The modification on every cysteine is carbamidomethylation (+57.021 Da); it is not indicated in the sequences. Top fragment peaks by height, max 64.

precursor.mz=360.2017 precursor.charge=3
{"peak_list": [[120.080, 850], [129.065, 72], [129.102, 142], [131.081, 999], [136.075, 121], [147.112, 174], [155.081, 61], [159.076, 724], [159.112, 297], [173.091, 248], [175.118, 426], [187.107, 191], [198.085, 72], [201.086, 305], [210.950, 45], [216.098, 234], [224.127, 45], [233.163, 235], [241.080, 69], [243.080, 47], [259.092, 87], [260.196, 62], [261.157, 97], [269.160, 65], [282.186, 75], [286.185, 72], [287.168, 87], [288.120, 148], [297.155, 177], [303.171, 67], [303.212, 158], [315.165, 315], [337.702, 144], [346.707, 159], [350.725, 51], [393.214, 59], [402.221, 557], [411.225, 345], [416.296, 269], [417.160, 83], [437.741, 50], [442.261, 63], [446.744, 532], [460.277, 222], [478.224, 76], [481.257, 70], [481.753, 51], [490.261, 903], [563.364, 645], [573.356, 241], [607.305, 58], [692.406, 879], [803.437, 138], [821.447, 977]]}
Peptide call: VSAEEFLKR, 0.99
Modifications: none; Molecular formula: C48H79N13O15; Protein match: Probable actin-related protein 2/3 complex subunit 4 (arx-6, P58798); Location: 159-167; Residues whose order the peaks leave open: none
Interpreted peaks: 175.118 y1+ +R; 303.212 y2+ +K; 416.296 y3+ +L; 563.364 y4+ +F; 282.186 y4++; 692.406 y5+ +E; 346.707 y5++; 821.447 y6+ +E; 411.225 y6++; 446.744 y7++ +A; 490.261 y8++ +S; 187.107 b2+ +VS; 286.185 y2-NH3+; 337.702 y5-H2O++; 803.437 y6-H2O+; 402.221 y6-H2O++; 437.741 y7-H2O++; 481.257 y8-H2O++; 481.753 y8-NH3++; 159.112 a2+; 131.081 int. SA-CO; 159.076 int. SA; 173.091 int. AE-CO; 201.086 int. AE; 233.163 int. FL-CO; 241.080 int. EE-H2O; 259.092 int. EE; 261.157 int. FL; 288.120 int. SAE; 417.160 int. SAEE; 120.080 Imm-F

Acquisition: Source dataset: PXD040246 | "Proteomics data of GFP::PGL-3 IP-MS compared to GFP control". Species sampled: Caenorhabditis elegans. Experimental condition: material: embryos; treatment: heat stress (26 °C); extract: GFP-Trap immunoprecipitation. Proteins were cut into peptides with trypsin. Acquired on Orbitrap Exploris 480 with HCD.